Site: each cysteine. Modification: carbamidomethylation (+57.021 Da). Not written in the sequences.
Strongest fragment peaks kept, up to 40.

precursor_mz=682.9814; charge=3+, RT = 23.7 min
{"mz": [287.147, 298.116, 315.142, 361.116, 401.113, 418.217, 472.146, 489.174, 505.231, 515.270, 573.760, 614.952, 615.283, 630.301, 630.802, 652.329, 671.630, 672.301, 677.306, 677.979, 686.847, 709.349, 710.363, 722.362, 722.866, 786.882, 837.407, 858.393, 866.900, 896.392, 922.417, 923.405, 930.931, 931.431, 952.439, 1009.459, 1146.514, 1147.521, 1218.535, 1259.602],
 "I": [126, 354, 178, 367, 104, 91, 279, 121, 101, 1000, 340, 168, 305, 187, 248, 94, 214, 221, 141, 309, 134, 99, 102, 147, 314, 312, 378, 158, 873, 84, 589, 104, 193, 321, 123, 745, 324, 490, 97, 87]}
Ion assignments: 515.270 [y4+], 866.900 [y15++], 1009.459 [y9+], 922.417 [y16-NH3++], 837.407 [y7+], 361.116 [int(CEA)], 298.116 [b2-NH3+], 573.760 [y10++], 1146.514 [y10+], 931.431 [y16++ isotope], 786.882 [y14++], 630.802 [y11++ isotope], 930.931 [y16++], 630.301 [y11++], 315.142 [b2+], 858.393 [y15-NH3++], 722.362 [y13++], 677.306 [parent-NH3+++], 686.847 [y12++], 287.147 [a2+], 952.439 [y8+], 489.174 [int(QCEA)], 505.231 [y9++], 709.349 [y6+], 652.329 [y5+], 418.217 [y3+], 1259.602 [y11+]
Candidates:
  WQCEALLHGDQGHPWGR (very strong, 99%)
Mods: only the fixed ones | Molecular formula: C90H127N29O25S | Mass error: -2.7 ppm | Matched intensity: 74% | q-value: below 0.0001 | Residues the ladder does not order: W15-R17

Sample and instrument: This one is from Mus musculus. Conditions of this sample: material: spleen macrophages; health: beta-thalassemia; genotype: Hbbth3/+ (heterozygous beta1/beta2 globin deletion). Digestion: trypsin. The measurements were made on timsTOF Pro 2.